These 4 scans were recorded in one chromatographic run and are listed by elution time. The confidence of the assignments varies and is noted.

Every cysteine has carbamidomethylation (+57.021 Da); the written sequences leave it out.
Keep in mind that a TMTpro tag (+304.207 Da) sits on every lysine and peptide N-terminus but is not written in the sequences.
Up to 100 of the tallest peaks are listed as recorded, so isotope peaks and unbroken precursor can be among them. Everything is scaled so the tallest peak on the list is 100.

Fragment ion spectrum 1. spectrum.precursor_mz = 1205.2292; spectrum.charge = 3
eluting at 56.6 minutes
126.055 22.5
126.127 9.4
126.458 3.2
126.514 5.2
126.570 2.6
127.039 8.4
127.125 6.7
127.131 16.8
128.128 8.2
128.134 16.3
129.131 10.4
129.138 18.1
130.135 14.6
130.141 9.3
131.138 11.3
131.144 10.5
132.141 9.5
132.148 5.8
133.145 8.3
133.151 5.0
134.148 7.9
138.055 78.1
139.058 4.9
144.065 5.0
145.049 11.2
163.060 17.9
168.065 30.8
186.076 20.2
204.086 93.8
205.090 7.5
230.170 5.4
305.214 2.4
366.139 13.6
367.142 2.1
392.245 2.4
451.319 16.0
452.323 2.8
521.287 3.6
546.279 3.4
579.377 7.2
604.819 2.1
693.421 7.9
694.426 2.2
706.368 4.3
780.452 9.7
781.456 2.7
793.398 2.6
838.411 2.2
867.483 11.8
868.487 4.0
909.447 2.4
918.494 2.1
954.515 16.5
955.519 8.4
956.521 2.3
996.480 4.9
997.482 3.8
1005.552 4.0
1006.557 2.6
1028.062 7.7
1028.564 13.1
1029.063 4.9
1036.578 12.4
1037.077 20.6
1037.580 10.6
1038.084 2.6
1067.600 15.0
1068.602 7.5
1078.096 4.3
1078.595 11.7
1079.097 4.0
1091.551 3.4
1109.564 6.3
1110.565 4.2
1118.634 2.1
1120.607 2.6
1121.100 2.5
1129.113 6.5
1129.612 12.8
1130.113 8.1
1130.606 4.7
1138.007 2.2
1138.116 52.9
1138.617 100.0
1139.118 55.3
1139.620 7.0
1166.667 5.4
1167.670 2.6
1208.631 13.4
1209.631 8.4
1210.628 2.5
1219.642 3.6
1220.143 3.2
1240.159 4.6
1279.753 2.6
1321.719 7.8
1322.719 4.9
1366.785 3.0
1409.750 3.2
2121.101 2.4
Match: SEN(HexNAc2Hex7)ASLVLSSSNQK at M+1, 0.90
Matched peaks:
126.127 tag reporter
127.125 tag reporter
127.131 tag reporter
128.128 tag reporter
128.134 tag reporter
129.131 tag reporter
129.138 tag reporter
130.135 tag reporter
130.141 tag reporter
131.138 tag reporter
131.144 tag reporter
132.141 tag reporter
132.148 tag reporter
133.145 tag reporter
133.151 tag reporter
134.148 tag reporter
138.055 oxonium HexNAc fragment
139.058 oxonium HexNAc fragment M+1
144.065 oxonium HexNAc fragment
168.065 oxonium HexNAc-2H2O
186.076 oxonium HexNAc-H2O
204.086 oxonium HexNAc
205.090 oxonium HexNAc M+1
305.214 whole tag
366.139 oxonium HexHexNAc
367.142 oxonium HexHexNAc M+1
392.245 b(1)+
451.319 y(1)+
452.323 y(1)+ M+1
521.287 b(2)+
579.377 y(2)+
693.421 y(3)+
694.426 y(3)+ M+1
706.368 b(4)+
780.452 y(4)+
781.456 y(4)+ M+1
793.398 b(5)+
867.483 y(5)+
868.487 y(5)+ M+1
954.515 y(6)+
955.519 y(6)+ M+1
956.521 y(6)+ M+2
1005.552 b(7)+
1006.557 b(7)+ M+1
1036.578 Y0++
1037.077 Y0++ M+1
1037.580 Y0++ M+2
1038.084 Y0++ M+3
1067.600 y(7)+
1068.602 y(7)+ M+1
1118.634 b(8)+
1138.116 Y1++
1138.617 Y1++ M+1
1139.118 Y1++ M+2
1139.620 Y1++ M+3
1166.667 y(8)+
1167.670 y(8)+ M+1
1279.753 y(9)+
1366.785 y(10)+

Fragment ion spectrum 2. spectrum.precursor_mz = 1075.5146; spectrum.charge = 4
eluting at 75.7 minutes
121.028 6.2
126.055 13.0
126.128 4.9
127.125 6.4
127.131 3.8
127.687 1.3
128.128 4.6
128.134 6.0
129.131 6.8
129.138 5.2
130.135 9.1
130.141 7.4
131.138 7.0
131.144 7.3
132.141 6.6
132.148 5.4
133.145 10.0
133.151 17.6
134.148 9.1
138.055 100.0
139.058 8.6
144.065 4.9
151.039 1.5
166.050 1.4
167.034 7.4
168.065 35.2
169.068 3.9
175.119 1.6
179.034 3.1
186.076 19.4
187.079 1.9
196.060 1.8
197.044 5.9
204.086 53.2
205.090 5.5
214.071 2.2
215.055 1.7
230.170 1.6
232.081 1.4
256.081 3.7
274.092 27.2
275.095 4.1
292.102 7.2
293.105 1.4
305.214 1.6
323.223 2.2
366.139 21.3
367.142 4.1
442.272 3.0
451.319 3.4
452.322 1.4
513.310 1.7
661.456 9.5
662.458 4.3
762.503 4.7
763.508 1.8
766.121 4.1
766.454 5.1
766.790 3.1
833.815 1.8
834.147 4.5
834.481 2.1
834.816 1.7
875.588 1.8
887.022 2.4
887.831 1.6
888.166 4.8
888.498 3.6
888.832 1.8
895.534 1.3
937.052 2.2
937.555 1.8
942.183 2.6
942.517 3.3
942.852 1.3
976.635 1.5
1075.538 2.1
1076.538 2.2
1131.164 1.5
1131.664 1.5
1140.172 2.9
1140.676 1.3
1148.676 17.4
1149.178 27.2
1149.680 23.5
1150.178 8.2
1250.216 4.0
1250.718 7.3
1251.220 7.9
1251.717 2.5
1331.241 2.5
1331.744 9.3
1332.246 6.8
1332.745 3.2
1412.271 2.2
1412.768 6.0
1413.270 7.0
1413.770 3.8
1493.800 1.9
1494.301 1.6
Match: none found

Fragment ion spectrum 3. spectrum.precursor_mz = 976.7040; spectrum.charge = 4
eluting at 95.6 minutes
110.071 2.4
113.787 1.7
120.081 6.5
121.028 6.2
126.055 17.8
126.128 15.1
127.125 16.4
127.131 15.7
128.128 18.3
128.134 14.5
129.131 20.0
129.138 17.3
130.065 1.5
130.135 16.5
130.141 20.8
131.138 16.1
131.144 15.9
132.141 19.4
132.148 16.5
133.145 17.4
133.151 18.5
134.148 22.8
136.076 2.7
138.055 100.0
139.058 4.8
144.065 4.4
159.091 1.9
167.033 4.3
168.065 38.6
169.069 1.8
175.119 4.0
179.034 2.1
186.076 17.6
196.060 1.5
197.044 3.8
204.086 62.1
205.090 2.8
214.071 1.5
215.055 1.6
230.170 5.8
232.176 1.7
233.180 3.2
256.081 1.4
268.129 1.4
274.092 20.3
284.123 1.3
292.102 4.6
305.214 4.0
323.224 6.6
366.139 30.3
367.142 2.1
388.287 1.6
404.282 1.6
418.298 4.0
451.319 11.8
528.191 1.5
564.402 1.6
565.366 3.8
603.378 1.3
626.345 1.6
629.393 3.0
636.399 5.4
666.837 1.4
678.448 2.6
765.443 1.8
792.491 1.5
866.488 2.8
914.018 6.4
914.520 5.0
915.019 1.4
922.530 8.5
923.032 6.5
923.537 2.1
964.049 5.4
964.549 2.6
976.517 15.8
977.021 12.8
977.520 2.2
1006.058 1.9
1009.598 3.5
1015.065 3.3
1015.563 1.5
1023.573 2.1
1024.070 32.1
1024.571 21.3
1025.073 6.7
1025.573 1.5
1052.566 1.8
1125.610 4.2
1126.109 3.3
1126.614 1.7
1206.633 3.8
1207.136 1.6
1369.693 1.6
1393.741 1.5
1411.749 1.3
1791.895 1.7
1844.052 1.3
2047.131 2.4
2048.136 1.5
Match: LFLNWTEGQK with an N-glycan of about 2060 Da, composition not settled, 0.90
Matched peaks:
120.081 Imm-F
126.128 tag reporter
127.125 tag reporter
127.131 tag reporter
128.128 tag reporter
128.134 tag reporter
129.131 tag reporter
129.138 tag reporter
130.135 tag reporter
130.141 tag reporter
131.138 tag reporter
131.144 tag reporter
132.141 tag reporter
132.148 tag reporter
133.145 tag reporter
133.151 tag reporter
134.148 tag reporter
138.055 oxonium HexNAc fragment
139.058 oxonium HexNAc fragment M+1
144.065 oxonium HexNAc fragment
159.091 Imm-W
168.065 oxonium HexNAc-2H2O
169.069 oxonium HexNAc-2H2O M+1
186.076 oxonium HexNAc-H2O
204.086 oxonium HexNAc
205.090 oxonium HexNAc M+1
274.092 oxonium NeuAc-H2O
292.102 oxonium NeuAc
305.214 whole tag
366.139 oxonium HexHexNAc
367.142 oxonium HexHexNAc M+1
418.298 b(1)+
451.319 y(1)+
528.191 oxonium Hex2HexNAc
565.366 b(2)+
636.399 y(3)+
678.448 b(3)+
765.443 y(4)+
792.491 b(4)+
866.488 y(5)+
922.530 Y0++
923.032 Y0++ M+1
923.537 Y0++ M+2
1024.070 Y1++
1024.571 Y1++ M+1
1025.073 Y1++ M+2
1025.573 Y1++ M+3
1052.566 y(6)+
1125.610 Y2++
1126.109 Y2++ M+1
1126.614 Y2++ M+2
1206.633 Y3++
1207.136 Y3++ M+1
1393.741 b(9)+
1844.052 Y0+
2047.131 Y1+
2048.136 Y1+ M+1

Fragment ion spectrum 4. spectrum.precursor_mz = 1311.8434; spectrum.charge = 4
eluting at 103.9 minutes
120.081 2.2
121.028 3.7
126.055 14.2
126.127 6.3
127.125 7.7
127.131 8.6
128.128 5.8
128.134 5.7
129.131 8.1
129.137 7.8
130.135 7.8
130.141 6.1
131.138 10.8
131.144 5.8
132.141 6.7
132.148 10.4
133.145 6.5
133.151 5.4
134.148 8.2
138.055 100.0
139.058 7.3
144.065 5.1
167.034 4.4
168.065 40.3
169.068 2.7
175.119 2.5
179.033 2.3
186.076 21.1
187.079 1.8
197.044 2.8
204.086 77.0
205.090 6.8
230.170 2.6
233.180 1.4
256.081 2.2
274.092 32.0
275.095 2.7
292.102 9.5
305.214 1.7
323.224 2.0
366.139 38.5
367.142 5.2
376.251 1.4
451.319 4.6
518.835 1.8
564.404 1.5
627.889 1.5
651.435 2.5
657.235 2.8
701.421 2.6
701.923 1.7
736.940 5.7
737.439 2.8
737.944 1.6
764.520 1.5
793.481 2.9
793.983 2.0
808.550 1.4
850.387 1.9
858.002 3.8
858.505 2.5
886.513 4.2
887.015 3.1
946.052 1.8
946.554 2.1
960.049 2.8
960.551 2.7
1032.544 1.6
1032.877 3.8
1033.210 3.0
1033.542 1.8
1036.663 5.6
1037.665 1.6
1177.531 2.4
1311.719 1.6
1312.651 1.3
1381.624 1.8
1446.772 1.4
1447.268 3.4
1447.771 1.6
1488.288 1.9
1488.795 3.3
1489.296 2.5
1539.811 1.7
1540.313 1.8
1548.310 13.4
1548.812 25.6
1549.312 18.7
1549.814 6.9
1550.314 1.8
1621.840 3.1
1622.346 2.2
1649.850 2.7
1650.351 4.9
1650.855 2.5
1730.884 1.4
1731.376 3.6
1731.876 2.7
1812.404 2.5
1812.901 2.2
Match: AKLDAFFALEGFPTEPN(HexNAc4Hex5Fuc1NeuAc2)SSSR at M+1, 0.90
Matched peaks:
120.081 Imm-F
126.127 tag reporter
127.125 tag reporter
127.131 tag reporter
128.128 tag reporter
128.134 tag reporter
129.131 tag reporter
129.137 tag reporter
130.135 tag reporter
130.141 tag reporter
131.138 tag reporter
131.144 tag reporter
132.141 tag reporter
132.148 tag reporter
133.145 tag reporter
133.151 tag reporter
134.148 tag reporter
138.055 oxonium HexNAc fragment
139.058 oxonium HexNAc fragment M+1
144.065 oxonium HexNAc fragment
168.065 oxonium HexNAc-2H2O
169.068 oxonium HexNAc-2H2O M+1
175.119 y(1)+
186.076 oxonium HexNAc-H2O
187.079 oxonium HexNAc-H2O M+1
204.086 oxonium HexNAc
205.090 oxonium HexNAc M+1
274.092 oxonium NeuAc-H2O
275.095 oxonium NeuAc-H2O M+1
292.102 oxonium NeuAc
305.214 whole tag
366.139 oxonium HexHexNAc
367.142 oxonium HexHexNAc M+1
376.251 b(1)+
518.835 b(4)++
627.889 b(6)++
657.235 oxonium HexHexNAcNeuAc
701.421 b(7)++
701.923 b(7)++ M+1
736.940 b(8)++
737.439 b(8)++ M+1
737.944 b(8)++ M+2
793.481 b(9)++
793.983 b(9)++ M+1
808.550 b(2)+
858.002 b(10)++
858.505 b(10)++ M+1
886.513 b(11)++
887.015 b(11)++ M+1
960.049 b(12)++
960.551 b(12)++ M+1
1032.544 Y1+++
1032.877 Y1+++ M+1
1033.210 Y1+++ M+2
1033.542 Y1+++ M+3
1036.663 b(4)+
1037.665 b(4)+ M+1
1446.772 Y0++
1447.268 Y0++ M+1
1447.771 Y0++ M+2
1548.310 Y1++
1548.812 Y1++ M+1
1549.312 Y1++ M+2
1549.814 Y1++ M+3
1649.850 Y2++
1650.351 Y2++ M+1
1650.855 Y2++ M+2
1730.884 Y3++
1731.376 Y3++ M+1
1731.876 Y3++ M+2

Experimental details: In terms of species, the sample is from Homo sapiens. Digested with trypsin. Which instrument and fragmentation? Orbitrap Exploris 480 and HCD.